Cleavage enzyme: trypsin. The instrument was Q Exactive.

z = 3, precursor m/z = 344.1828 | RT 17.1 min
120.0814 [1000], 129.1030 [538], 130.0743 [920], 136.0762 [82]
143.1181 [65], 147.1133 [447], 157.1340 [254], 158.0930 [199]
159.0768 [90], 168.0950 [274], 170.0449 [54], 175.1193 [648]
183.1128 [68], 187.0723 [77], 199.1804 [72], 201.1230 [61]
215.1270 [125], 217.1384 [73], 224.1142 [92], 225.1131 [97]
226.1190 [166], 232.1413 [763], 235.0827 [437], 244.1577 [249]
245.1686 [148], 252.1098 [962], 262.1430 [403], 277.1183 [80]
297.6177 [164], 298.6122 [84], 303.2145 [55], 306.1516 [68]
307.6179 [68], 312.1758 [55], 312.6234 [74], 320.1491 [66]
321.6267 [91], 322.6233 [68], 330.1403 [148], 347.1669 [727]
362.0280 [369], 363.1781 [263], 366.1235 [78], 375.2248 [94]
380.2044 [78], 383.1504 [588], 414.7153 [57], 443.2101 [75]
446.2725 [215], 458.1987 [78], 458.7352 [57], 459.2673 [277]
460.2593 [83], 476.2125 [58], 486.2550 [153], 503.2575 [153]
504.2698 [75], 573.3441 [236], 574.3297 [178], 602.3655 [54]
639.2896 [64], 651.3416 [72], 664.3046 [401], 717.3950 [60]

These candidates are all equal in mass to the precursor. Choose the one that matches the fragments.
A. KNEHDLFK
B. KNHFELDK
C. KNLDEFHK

Option B: KNHFELDK. Number of matched b and y ions: 1 for A, 6 for B and 1 for C.

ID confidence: secure, 99%
Assigned peaks:
120.0814 imm. F
129.1030 y1-H2O+
147.1133 y1+
226.1190 b2-NH3+
262.1430 y2+
320.1491 b5-NH3++
363.1781 b3-NH3+
375.2248 y3+
380.2044 b3+
443.2101 y7-NH3++
486.2550 y4-H2O+
504.2698 y4+
639.2896 b5-NH3+
651.3416 y5+